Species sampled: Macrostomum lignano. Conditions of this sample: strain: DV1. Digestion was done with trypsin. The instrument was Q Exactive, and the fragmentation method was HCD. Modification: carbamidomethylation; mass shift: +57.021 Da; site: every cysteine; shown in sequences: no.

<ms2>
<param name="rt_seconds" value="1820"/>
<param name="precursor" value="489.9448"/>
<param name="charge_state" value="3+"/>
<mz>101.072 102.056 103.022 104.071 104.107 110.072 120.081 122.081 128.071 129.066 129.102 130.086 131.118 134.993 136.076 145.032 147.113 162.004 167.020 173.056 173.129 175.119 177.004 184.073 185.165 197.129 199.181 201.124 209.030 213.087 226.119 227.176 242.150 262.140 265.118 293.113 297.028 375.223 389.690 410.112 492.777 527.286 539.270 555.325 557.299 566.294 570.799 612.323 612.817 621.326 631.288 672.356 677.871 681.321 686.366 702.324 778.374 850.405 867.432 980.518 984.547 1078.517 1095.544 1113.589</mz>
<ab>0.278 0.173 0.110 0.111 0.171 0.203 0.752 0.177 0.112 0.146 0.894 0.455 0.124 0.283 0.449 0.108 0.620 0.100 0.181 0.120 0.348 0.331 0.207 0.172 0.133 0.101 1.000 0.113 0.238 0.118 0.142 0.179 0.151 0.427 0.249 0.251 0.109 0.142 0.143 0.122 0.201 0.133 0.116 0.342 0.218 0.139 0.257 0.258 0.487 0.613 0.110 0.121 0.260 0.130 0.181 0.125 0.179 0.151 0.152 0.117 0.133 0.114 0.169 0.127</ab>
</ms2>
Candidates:
- LLQEGVRPAELDK | confident, 99%
Mods: none
Error: +2.2 ppm
Explained intensity: 44%
Residues the ladder does not order: G5-R7, P8-E10
Identified fragments:
147.11,y1
262.14,y2
375.22,y3
672.36,y6
984.55,y9
492.78,y9^2
1113.59,y10
557.30,y10^2
621.33,y11^2
677.87,y12^2
227.18,b2
129.10,y1-18
130.09,y1-17
612.32,y11-18^2
612.82,y11-17^2
199.18,a2
101.07,Imm-Q
102.06,Imm-E